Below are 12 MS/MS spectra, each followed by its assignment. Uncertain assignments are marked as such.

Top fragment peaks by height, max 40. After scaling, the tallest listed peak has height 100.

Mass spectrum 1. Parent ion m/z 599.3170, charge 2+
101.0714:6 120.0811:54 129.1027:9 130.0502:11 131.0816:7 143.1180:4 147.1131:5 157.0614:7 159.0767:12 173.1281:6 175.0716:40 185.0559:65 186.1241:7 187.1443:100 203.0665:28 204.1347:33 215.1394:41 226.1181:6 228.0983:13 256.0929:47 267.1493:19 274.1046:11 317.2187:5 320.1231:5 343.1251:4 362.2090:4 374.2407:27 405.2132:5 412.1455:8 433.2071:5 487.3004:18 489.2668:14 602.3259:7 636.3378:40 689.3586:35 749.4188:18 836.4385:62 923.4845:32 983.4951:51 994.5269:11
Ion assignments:
m/z 487.3004: y4
m/z 602.3259: y5 +D
m/z 689.3586: y6 +S
m/z 983.4951: y8 +FF
m/z 215.1394: b2 +TL
m/z 362.2090: b3 +F
m/z 187.1443: a2
m/z 175.0716: int SD-CO
m/z 185.0559: int SD-H2O
m/z 203.0665: int SD
m/z 101.0714: immonium Q
m/z 120.0811: immonium F
Possible identities:
1. TLFFSDVQAR[Methyl] (moderate, 75%)
2. TLFFSD[Methyl]VQAR (very weak, 5%)
The site of the modification is ambiguous.

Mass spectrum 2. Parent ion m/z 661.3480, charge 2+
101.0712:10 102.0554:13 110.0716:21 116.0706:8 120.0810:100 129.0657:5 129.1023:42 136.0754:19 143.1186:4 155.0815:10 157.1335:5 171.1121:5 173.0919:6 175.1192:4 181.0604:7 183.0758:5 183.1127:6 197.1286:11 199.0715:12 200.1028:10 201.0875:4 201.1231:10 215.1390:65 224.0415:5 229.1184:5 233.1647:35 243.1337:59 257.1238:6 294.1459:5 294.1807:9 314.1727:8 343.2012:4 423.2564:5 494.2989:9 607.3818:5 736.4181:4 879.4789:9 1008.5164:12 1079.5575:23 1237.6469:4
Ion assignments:
m/z 423.2564: y3 +YIK
m/z 494.2989: y4 +A
m/z 607.3818: y5 +I
m/z 736.4181: y6 +E
m/z 879.4789: y7 +E[Methyl]
m/z 1008.5164: y8 +E
m/z 1079.5575: y9 +A
m/z 243.1337: b2 +LE
m/z 314.1727: b3 +A
m/z 129.1023: y1-H2O
m/z 215.1390: a2
m/z 102.0554: immonium E
m/z 136.0754: immonium Y
Possible identities:
1. LEAEE[Methyl]EIAYIK (weak, 45%)
2. IEAEE[Methyl]EIAYIK (weak, 45%)
These differ only by I and L, which have the same mass.

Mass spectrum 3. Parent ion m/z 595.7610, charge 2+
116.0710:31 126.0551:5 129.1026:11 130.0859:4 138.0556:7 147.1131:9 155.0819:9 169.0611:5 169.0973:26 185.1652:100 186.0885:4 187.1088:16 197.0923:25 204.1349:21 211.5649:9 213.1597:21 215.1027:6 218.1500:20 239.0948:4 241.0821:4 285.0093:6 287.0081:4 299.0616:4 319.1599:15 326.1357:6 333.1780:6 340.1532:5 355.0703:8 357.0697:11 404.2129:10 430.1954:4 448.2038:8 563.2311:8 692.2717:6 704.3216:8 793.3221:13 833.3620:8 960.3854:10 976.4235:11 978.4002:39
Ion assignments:
m/z 147.1131: y1 +K
m/z 218.1500: y2 +A
m/z 333.1780: y3 +D
m/z 404.2129: y4 +A
m/z 704.3216: y7 +NAD
m/z 833.3620: y8 +E
m/z 976.4235: y9 +E[Methyl]
m/z 215.1027: b2 +E[Methyl]A
m/z 129.1026: y1-H2O
m/z 130.0859: y1-NH3
m/z 197.0923: b2-H2O
m/z 340.1532: b3-H2O
m/z 116.0710: a1
m/z 187.1088: a2
Possible identities:
1. E[Methyl]AE[Methyl]ENADADAK (moderate, 80%)
2. E[Methyl]AEE[Methyl]NADADAK (very weak, 5%)
The site of the modification is ambiguous.

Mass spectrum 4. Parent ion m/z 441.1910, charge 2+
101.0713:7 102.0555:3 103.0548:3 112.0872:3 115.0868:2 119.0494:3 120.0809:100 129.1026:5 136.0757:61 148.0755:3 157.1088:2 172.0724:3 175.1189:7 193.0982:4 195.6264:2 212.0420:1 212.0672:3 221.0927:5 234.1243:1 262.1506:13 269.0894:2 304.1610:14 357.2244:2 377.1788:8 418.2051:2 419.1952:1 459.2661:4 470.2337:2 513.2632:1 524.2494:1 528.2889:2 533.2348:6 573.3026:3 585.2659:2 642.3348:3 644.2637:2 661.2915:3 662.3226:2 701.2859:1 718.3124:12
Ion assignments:
m/z 175.1189: y1 +R
m/z 304.1610: y2 +E
m/z 419.1952: y3 +N[Deamidated]
m/z 533.2348: y4 +N
m/z 661.2915: y5 +Q
m/z 718.3124: y6 +G
m/z 221.0927: b2 +YG
m/z 157.1088: y1-H2O
m/z 644.2637: y5-NH3
m/z 701.2859: y6-NH3
m/z 193.0982: a2
m/z 101.0713: immonium Q
m/z 102.0555: immonium E
m/z 112.0872: immonium R-NH3
m/z 136.0757: immonium Y
Possible identities:
1. YGQNN[Deamidated]ER (weak, 50%)
2. YGQN[Deamidated]NER (weak, 50%)
The site of the modification is ambiguous.

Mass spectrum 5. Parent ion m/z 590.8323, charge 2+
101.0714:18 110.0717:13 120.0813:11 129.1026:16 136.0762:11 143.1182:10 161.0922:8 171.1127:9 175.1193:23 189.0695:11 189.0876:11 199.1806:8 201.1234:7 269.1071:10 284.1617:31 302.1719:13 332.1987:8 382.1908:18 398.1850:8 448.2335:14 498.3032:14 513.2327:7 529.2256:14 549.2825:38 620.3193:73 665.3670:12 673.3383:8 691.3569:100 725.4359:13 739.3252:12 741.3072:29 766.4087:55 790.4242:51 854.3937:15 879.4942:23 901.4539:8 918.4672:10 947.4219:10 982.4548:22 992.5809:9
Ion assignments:
m/z 175.1193: y1 +R
m/z 665.3670: y5
m/z 766.4087: y6 +T
m/z 879.4942: y7 +I
m/z 992.5809: y8 +L
m/z 189.0876: b2 +TS
m/z 302.1719: b3 +L
m/z 284.1617: b3-H2O
m/z 161.0922: a2
m/z 136.0762: immonium Y
Possible identities:
1. TSLITAE[Methyl]IYR (strong, 85%)
PTMs: methylation on E7

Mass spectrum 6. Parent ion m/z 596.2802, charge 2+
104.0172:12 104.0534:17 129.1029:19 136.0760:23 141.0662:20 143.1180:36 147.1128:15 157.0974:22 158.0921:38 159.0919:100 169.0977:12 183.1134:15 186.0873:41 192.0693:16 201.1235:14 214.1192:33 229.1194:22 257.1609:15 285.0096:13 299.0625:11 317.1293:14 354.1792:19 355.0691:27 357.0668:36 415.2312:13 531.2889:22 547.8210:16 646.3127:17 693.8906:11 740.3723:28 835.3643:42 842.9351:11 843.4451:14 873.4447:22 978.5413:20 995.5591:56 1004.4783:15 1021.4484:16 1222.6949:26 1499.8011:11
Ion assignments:
m/z 147.1128: y1 +K
m/z 835.3643: y7
m/z 1021.4484: y8 +W
m/z 129.1029: y1-H2O
m/z 201.1235: y2-NH3
m/z 143.1180: a2
m/z 159.0919: immonium W
Possible identities:
1. GLWSE[Methyl]EEEAK (very weak, 10%)
2. GLWSEE[Methyl]EEAK (very weak, 10%)
3. GLWSEEE[Methyl]EAK (very weak, 10%)
4. GLWSEEEE[Methyl]AK (very weak, 10%)
The site of the modification is ambiguous.

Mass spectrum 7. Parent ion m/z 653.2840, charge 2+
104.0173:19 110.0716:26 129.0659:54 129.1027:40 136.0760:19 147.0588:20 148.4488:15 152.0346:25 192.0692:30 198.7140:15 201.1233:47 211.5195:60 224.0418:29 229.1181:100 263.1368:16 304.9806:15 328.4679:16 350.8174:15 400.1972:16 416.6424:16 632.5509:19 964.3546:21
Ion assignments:
m/z 263.1368: y2 +PF
m/z 400.1972: y3 +H
m/z 964.3546: y7
m/z 229.1181: b2 +VE
m/z 201.1233: a2
m/z 110.0716: immonium H
Possible identities:
1. VEIC[+71.0371]SEC[+71.0371]HPF (moderate, 75%)

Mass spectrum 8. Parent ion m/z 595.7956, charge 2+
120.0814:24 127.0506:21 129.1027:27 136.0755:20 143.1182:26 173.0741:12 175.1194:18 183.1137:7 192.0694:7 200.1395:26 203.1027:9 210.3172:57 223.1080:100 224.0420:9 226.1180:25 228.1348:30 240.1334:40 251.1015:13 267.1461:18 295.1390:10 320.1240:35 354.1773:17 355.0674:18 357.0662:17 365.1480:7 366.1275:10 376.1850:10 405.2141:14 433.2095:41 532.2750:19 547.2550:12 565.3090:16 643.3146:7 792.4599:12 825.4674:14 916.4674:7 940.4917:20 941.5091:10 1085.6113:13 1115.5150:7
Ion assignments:
m/z 175.1194: y1 +R
m/z 565.3090: y4 +NLY
m/z 825.4674: y6 +FL
m/z 940.4917: y7 +D
m/z 251.1015: b2 +SY
m/z 366.1275: b3 +D
m/z 223.1080: a2
m/z 376.1850: int DFL
m/z 120.0814: immonium F
m/z 136.0755: immonium Y
Possible identities:
1. SYDFLNLYR (weak, 60%)

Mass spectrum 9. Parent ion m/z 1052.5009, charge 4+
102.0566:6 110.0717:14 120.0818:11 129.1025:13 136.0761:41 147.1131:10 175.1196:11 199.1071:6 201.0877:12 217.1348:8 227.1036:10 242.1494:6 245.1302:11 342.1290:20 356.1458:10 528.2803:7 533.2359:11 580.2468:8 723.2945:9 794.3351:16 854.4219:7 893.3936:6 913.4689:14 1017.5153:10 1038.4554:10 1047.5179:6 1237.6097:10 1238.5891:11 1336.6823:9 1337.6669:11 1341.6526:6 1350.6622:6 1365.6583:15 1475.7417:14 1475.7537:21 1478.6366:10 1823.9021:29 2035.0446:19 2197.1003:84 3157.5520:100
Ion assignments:
m/z 175.1196: y1 +R
m/z 580.2468: y4 +EEM[Oxidation]
m/z 723.2945: y5 +E[Methyl]
m/z 794.3351: y6 +A
m/z 1038.4554: y8 +ML
m/z 1478.6366: y12
m/z 528.2803: b5
m/z 1823.9021: b17
m/z 1017.5153: b19(2+) +PI
m/z 2197.1003: b20 +Y
m/z 199.1071: b4-NH3(2+)
m/z 854.4219: b16-NH3(2+)
m/z 217.1348: int ML-CO
m/z 227.1036: int PE
m/z 242.1494: int QI
m/z 245.1302: int ML
m/z 342.1290: int PED
m/z 533.2359: int PFSSN
m/z 110.0717: immonium H
m/z 120.0818: immonium F
m/z 136.0761: immonium Y
Possible identities:
1. GKDINPEFQIGAMVSHVPIYPFSSNPEDVMLAE[Methyl]EEM[Oxidation]R (very weak, 30%)
2. GKDINPEFQIGAMVSHVPIYPFSSNPEDVMLAEE[Methyl]EM[Oxidation]R (very weak, 5%)
3. GKDINPEFQIGAMVSHVPIYPFSSNPEDVMLAEEE[Methyl]M[Oxidation]R (very weak, 5%)
The site of the modification is ambiguous.

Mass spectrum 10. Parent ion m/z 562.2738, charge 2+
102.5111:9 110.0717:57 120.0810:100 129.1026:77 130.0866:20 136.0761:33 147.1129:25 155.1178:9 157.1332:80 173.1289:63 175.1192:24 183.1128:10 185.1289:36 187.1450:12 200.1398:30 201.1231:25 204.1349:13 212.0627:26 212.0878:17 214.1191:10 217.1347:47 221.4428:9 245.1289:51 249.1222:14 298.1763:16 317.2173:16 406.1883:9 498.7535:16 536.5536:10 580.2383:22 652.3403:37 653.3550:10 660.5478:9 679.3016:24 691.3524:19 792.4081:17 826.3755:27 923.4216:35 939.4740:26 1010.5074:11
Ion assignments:
m/z 175.1192: y1 +R
m/z 406.1883: y3 +GC[+71.0371]
m/z 580.2383: y4 +C[+71.0371]
m/z 679.3016: y5 +V
m/z 826.3755: y6 +F
m/z 923.4216: y7 +P
m/z 201.1231: b2 +TV
m/z 298.1763: b3 +P
m/z 183.1128: b2-H2O
m/z 173.1289: a2
m/z 120.0810: immonium F
Possible identities:
1. TVPFVC[+71.0371]GC[+71.0371]R (strong, 90%)

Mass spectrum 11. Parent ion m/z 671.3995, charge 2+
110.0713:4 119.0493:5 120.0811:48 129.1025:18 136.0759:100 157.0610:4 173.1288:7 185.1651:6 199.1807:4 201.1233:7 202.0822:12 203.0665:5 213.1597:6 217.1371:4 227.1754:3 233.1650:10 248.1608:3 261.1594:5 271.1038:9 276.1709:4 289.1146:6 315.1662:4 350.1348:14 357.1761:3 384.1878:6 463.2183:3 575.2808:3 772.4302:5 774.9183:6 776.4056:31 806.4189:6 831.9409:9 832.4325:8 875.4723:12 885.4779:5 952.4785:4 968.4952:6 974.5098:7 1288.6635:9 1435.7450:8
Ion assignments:
m/z 772.4302: y7
m/z 213.1597: b2 +LV
m/z 185.1651: a2
Possible identities:
1. LVMLLTNAPSIR[Methyl] (very weak, 25%)

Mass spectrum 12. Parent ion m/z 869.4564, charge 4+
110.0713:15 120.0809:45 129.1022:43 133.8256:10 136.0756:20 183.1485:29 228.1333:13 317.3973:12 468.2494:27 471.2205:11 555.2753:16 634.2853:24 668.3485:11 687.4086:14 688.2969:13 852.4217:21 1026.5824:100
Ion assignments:
m/z 555.2753: y4
m/z 129.1022: b2(2+) +KK
m/z 110.0713: immonium H
Possible identities:
1. KKVTMLGAGSWGTALALVLADNHHDVTMWGHR picked at isotope +2 (weak, 55%)

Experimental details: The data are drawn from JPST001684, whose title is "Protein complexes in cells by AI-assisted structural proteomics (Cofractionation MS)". The material is from Bacillus subtilis subsp. subtilis str. 168. Protein digestion was performed with trypsin. The data come from Q Exactive.